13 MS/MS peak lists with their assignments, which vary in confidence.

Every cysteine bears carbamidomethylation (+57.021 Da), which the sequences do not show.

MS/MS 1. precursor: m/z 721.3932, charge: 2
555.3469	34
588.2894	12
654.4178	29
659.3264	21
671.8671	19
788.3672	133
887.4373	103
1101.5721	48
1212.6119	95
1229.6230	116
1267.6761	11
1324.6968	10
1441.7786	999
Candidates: {"VIQK[hydroxyisobutyryl]VEAFEHR": "good"}
Fragment ions: b4 (555.3469), y4 (588.2894), b5 (654.4178), y5 (659.3264), y10 2+ (671.8671), y6 (788.3672), y7 (887.4373), y8 (1101.5721), y9-NH3 (1212.6119), y9 (1229.6230), b10 (1267.6761), y10-H2O (1324.6968), prec (1441.7786)

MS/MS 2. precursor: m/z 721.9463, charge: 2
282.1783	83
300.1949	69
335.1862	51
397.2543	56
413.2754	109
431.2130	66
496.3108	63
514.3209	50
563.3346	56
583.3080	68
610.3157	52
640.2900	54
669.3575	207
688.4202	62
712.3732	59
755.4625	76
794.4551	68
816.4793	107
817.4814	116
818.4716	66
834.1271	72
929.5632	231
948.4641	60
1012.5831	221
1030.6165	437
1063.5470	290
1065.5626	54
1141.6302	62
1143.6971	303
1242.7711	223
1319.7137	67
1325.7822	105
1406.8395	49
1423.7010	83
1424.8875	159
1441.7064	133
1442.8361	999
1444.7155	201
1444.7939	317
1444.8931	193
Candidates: {"VTVLTLQDK[hydroxyisobutyryl]IVK": "good"}
Fragment ions: b3-H2O (282.1783), b3 (300.1949), b4 (413.2754), b5-H2O (496.3108), b5 (514.3209), y5 (688.4202), b7 (755.4625), y6 (816.4793), y7 (929.5632), y8 (1030.6165), y9 (1143.6971), y10 (1242.7711), y11-H2O (1325.7822)

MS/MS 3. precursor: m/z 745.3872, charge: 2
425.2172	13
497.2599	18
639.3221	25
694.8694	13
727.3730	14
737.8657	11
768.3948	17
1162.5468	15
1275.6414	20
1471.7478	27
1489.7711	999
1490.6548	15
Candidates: {"TLIEQHK[hydroxyisobutyryl]EFMK": "speculative"}
Fragment ions: y3 (425.2172), y10 2+ (694.8694), y5 (768.3948), y8 (1162.5468), y9 (1275.6414), prec (1489.7711)

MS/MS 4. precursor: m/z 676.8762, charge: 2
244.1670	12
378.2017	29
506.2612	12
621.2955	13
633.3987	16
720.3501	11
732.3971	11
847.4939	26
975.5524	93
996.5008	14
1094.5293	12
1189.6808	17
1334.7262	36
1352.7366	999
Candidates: {"YK[hydroxyisobutyryl]QDVYLLPK": "good"}
Fragment ions: y2 (244.1670), b2 (378.2017), b3 (506.2612), b4 (621.2955), y5 (633.3987), b5 (720.3501), y7 (847.4939), y8 (975.5524), b7 (996.5008), y9 (1189.6808)

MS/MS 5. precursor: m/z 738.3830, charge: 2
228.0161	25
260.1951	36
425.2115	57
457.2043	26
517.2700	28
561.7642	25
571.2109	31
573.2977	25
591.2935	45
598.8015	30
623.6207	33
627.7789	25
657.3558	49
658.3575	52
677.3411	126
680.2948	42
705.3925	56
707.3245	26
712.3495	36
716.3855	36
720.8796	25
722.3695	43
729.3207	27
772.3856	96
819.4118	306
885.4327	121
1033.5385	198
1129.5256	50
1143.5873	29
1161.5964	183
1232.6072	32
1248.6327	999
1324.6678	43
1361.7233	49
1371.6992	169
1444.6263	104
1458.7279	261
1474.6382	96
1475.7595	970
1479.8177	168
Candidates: {"NISQK[hydroxyisobutyryl]DIEDSIK": "good"}
Fragment ions: y2 (260.1951), b4-H2O (425.2115), y8 2+ (517.2700), y5-H2O (573.2977), y5 (591.2935), b5 (657.3558), b6 (772.3856), y7 (819.4118), y8 (1033.5385), b9 (1129.5256), y9-H2O (1143.5873), y9 (1161.5964), y10 (1248.6327), y11 (1361.7233), prec (1475.7595)

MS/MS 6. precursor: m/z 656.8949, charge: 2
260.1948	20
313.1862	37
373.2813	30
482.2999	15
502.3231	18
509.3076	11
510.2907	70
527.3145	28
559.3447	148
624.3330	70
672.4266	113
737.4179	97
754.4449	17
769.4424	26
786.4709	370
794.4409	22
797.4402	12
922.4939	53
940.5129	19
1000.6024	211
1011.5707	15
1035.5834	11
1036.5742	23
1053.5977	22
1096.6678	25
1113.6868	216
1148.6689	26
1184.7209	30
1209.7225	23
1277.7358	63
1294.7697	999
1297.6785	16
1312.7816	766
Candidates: {"QALK[hydroxyisobutyryl]NLGEILK": "good"}
Fragment ions: y2 (260.1948), b3 (313.1862), y3 (373.2813), y4 (502.3231), b4-H2O (509.3076), b4-NH3 (510.2907), b4 (527.3145), y5 (559.3447), b5-NH3 (624.3330), y6 (672.4266), b6-NH3 (737.4179), b6 (754.4449), y7-NH3 (769.4424), y7 (786.4709), b7-NH3 (794.4409), b8-H2O (922.4939), b8 (940.5129), y8 (1000.6024), b9-H2O (1035.5834), b9-NH3 (1036.5742), b9 (1053.5977), y9-NH3 (1096.6678), y9 (1113.6868), b10-H2O (1148.6689), y10 (1184.7209), prec (1312.7816)

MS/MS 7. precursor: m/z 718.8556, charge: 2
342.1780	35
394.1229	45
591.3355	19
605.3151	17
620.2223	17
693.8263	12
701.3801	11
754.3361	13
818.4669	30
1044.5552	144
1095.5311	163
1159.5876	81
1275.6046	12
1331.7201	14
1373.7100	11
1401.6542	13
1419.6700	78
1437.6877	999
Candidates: {"NNLPSNDSSK[hydroxyisobutyryl]FK": "speculative", "NNLPSNDSSKFK[hydroxyisobutyryl]": "speculative"}
Fragment ions for the first candidate: b3 (342.1780), y9 (1095.5311)

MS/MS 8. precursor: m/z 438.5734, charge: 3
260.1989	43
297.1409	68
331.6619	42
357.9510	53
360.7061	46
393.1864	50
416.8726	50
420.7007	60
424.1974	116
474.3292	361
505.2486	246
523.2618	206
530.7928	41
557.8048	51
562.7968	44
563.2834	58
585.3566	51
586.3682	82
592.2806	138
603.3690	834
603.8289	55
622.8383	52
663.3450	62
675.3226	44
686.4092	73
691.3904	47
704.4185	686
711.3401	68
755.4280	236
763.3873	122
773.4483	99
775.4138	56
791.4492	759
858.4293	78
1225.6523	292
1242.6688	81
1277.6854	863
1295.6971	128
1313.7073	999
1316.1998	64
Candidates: {"AQHSVSTEK[hydroxyisobutyryl]IK": "good"}
Fragment ions: y2 (260.1989), b6-NH3 2+ (297.1409), b8 2+ (420.7007), b4 (424.1974), y3 (474.3292), b5-H2O (505.2486), b5 (523.2618), y9 2+ (557.8048), y4-H2O (585.3566), b6-H2O (592.2806), y4 (603.3690), y5-H2O (686.4092), y5 (704.4185), b7 (711.3401), y6-H2O (773.4483), y6 (791.4492), y10-NH3 (1225.6523), y10 (1242.6688), prec (1313.7073)

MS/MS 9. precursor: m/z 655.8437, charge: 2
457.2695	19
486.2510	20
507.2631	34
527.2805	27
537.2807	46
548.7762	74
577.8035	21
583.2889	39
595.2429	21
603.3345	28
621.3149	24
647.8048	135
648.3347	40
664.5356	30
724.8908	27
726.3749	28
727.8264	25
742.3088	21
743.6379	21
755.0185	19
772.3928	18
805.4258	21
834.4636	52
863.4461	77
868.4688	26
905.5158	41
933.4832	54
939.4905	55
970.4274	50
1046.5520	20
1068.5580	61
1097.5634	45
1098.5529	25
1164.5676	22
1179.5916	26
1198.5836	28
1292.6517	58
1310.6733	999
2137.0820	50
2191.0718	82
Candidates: {"LEEAK[hydroxyisobutyryl]ACYLK": "speculative"}
Fragment ions: y4 (583.2889), y6 (868.4688), y7 (939.4905), y8 (1068.5580), b9 (1164.5676), y9-H2O (1179.5916), prec (1310.6733)

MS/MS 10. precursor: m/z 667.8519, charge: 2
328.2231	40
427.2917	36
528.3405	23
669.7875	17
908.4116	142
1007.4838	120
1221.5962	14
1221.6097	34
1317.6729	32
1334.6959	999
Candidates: {"LK[hydroxyisobutyryl]VTEGGEPYR": "tentative"}
Fragment ions: b2 (328.2231), b3 (427.2917), b4 (528.3405), y8 (908.4116), y9 (1007.4838), y10 (1221.6097), prec (1334.6959)

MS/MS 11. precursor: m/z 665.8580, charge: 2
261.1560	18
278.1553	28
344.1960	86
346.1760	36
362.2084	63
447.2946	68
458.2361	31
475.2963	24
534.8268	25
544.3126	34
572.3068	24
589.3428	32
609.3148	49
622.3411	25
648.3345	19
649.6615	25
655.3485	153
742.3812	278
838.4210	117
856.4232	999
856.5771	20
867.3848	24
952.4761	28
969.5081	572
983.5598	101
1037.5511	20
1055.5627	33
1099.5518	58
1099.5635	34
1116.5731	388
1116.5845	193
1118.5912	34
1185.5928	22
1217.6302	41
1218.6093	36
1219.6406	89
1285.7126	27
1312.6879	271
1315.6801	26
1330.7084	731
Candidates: {"LTFLNSFK[hydroxyisobutyryl]M[Oxidation]K": "good"}
Fragment ions: b3-H2O (344.1960), b3 (362.2084), a4 (447.2946), b4 (475.2963), b5-NH3 (572.3068), b5 (589.3428), y9 2+ (609.3148), y4 (655.3485), y5 (742.3812), y6-H2O (838.4210), y6 (856.4232), y7-NH3 (952.4761), y7 (969.5081), y8-NH3 (1099.5518), y8 (1116.5731), y9 (1217.6302), prec (1330.7084)

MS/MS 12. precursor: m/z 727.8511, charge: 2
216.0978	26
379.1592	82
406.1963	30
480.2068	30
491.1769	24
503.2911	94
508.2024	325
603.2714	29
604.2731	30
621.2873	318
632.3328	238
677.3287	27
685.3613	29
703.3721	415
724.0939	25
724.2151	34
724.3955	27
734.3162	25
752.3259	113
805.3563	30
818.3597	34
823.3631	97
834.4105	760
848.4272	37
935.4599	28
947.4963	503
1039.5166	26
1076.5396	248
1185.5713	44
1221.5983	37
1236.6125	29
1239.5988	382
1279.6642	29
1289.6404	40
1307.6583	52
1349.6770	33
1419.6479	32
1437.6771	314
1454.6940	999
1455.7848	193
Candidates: {"SQYEIMAEK[hydroxyisobutyryl]NR": "good"}
Fragment ions: b2 (216.0978), b3 (379.1592), int. YEI (406.1963), a4 (480.2068), b4-NH3 (491.1769), y3 (503.2911), b4 (508.2024), b5-H2O (603.2714), b5 (621.2873), y4 (632.3328), y5-H2O (685.3613), y5 (703.3721), b6-H2O (734.3162), b6 (752.3259), b7-H2O (805.3563), b7 (823.3631), y6 (834.4105), y7 (947.4963), y8 (1076.5396), y9-H2O (1221.5983), y9 (1239.5988), prec (1454.6940)

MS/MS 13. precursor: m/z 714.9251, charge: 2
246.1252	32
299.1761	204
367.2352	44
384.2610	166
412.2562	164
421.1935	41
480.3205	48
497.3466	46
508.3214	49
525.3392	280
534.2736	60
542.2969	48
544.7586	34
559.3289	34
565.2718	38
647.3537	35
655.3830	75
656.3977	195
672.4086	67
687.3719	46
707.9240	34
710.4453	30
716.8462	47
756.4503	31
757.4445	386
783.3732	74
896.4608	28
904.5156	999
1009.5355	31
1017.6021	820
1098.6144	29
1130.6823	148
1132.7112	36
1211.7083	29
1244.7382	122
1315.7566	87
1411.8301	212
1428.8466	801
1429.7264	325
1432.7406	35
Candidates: unknown

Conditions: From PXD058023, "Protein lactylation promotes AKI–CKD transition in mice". The origin of the sample is Mus musculus. Proteins were cut into peptides with trypsin. The mass spectrometer used for acquisition was timsTOF Pro. Where isotope peaks gave a fragment's charge, it was converted to its singly charged m/z.